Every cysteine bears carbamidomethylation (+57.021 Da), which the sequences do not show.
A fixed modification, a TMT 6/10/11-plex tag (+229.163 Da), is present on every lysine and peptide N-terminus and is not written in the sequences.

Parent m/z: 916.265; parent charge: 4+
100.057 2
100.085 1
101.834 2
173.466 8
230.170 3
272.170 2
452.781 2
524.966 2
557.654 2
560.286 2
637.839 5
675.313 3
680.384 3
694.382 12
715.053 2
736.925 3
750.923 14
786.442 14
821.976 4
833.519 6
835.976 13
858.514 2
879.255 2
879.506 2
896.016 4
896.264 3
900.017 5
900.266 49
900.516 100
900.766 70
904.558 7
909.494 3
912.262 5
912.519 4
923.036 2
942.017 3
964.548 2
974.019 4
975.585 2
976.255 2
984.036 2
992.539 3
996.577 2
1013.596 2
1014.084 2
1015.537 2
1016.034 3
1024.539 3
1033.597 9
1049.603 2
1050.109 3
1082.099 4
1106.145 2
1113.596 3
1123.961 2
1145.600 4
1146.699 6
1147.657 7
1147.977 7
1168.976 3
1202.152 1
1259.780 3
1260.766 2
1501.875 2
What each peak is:
* 272.170 = y2
* 833.519 = y5
* 904.558 = y6
* 452.781 = y6^2
* 1033.597 = y7
* 858.514 = y13^2
* 923.036 = y14^2
* 996.577 = y22^3
* 560.286 = b4
* 675.313 = b5
* 637.839 = b8^2
* 694.382 = b9^2
* 750.923 = b10^2
* 786.442 = b11^2
* 835.976 = b12^2
* 909.494 = b13^2
* 974.019 = b14^2
* 1024.539 = b15^2
* 1145.600 = b17^2
* 1202.152 = b18^2
* 1015.537 = b6-17
* 1016.034 = b15-17^2
* 900.266 = p-64^4
* 230.170 = whole tag
* 900.516 = p-64^4 13C
* 900.766 = p-64^4 13C2
Best hit: GASDDKNQLIAVM[Oxidation]ETIELLLEAGFKPR
Reliability: 99%
Modifications: oxidation on M13; From protein: Peptidase M20 dimerisation domain-containing protein (CTHT_0031810, G0S4V5); Protein's organism: Chaetomium thermophilum; Measured neutral mass: 3661.031 Da; Order taken from the database: G1-D4, K6-Q8, I16-E17, G23-K25, P26-R27

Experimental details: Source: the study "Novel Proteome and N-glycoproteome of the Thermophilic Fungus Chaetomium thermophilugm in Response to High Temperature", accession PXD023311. The sample is from Thermochaetoides thermophila. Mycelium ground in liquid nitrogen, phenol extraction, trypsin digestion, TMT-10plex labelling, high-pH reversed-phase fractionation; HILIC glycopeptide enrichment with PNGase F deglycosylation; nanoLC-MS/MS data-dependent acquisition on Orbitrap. Sample conditions: strain: CGMCC 3.17990; material: mycelium; medium: CCM medium; time: 3 days growth; temperature: 30, 50 and 55 °C mixed in one TMT set; fraction: 16. For digestion, trypsin was used. Instrument: Q Exactive Plus, HCD.